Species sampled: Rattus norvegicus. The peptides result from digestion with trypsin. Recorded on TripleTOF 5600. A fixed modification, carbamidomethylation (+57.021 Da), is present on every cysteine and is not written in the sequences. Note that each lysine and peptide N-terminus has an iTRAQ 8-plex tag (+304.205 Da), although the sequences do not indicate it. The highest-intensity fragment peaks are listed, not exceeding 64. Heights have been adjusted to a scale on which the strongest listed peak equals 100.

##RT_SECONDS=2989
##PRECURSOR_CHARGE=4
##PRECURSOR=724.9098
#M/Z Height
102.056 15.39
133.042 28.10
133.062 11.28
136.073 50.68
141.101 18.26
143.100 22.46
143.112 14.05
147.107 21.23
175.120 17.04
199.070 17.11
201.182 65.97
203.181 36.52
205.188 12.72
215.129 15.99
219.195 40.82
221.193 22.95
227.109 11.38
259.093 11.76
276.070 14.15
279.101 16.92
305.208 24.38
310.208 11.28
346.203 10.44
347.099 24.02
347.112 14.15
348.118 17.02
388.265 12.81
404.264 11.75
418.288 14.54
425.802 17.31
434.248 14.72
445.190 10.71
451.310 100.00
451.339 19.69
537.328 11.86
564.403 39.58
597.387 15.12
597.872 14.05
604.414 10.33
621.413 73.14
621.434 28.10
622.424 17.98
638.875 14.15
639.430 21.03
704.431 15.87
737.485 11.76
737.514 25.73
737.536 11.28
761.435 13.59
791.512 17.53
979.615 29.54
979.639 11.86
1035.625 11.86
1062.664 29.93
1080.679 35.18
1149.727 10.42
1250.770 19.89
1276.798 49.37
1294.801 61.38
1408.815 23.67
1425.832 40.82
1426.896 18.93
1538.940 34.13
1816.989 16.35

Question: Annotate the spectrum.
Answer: {"y1": 451.310, "y2": 564.403, "y3": 621.434, "b1": 737.514, "b2^2+": 425.802, "b3": 979.639, "b4": 1080.679, "b5^2+": 597.387, "b6": 1294.801, "b7": 1425.832, "b8": 1538.940, "b4-H2O": 1062.664, "b6-H2O": 1276.798, "b7-NH3": 1408.815, "b7-H2O^2+": 704.431, "internal CEG": 347.099, "immonium E": 102.056, "immonium C(cam)": 133.042, "immonium Y": 136.073}

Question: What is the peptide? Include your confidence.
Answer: KIETITMIYDCEGLGLK (almost certain)

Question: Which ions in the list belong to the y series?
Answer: y1, y2 and y3.

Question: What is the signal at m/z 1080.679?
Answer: mz=1080.679; ion=b4; description=the first 4 residues (KIET), charge 1+

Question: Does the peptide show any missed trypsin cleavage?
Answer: The missed-cleavage count is 1, with no cut after K1.

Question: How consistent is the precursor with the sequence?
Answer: -4.0 ppm, based on a calculated m/z of 724.9127.